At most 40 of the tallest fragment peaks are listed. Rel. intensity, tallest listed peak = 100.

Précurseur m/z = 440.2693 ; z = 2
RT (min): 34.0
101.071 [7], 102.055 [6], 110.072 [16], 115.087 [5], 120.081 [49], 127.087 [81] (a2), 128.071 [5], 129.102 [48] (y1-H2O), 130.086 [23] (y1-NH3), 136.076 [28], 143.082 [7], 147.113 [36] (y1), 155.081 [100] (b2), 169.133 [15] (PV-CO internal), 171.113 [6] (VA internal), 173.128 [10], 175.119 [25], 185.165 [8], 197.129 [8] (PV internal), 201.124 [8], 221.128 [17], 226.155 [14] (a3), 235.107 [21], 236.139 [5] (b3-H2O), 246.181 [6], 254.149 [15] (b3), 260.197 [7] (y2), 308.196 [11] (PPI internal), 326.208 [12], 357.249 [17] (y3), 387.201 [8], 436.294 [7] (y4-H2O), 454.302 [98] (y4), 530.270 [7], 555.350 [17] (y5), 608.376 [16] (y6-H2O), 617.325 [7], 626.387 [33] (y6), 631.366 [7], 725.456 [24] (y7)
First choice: GPVATPPIK
P(correct): 0.99
Formula: C41H70N10O11 | Cleavages seen: 7 of 8

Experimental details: Taxon: Drosophila melanogaster. The sample was digested using trypsin. Instrument and fragmentation method: Q Exactive, HCD.